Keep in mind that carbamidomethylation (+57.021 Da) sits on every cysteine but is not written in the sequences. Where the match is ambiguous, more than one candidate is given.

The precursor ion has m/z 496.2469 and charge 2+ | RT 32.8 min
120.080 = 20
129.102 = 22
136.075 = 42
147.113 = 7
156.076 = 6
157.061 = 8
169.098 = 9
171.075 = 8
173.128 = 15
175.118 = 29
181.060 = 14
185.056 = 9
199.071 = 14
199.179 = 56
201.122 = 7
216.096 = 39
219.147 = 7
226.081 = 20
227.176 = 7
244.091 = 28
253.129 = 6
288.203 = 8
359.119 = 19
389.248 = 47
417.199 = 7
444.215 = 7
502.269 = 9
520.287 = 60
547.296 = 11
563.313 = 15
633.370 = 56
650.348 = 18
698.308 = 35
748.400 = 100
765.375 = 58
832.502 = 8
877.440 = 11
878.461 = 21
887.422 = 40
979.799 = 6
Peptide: NEDLMTLR (prob. 99%)
Chemical formula: C40H70N12O15S
Matched intensity: 46%
Source protein: Protein ECT2 (ect-2, Q9U364)
Residues: 102-109
Precursor neutral mass: 990.479 Da
Fragment annotation: 175.118 y1+ | 288.203 y2+ | 389.248 y3+ | 520.287 y4+ | 633.370 y5+ | 748.400 y6+ | 877.440 y7+ | 244.091 b2+ | 359.119 b3+ | 226.081 b2-H2O+ | 216.096 a2+

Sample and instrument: The sample is from Caenorhabditis elegans. The sample: material: embryos; treatment: heat stress (26 °C); extract: GFP-Trap immunoprecipitation. Proteolytic enzyme: trypsin. Fragmentation: HCD; instrument: Orbitrap Exploris 480.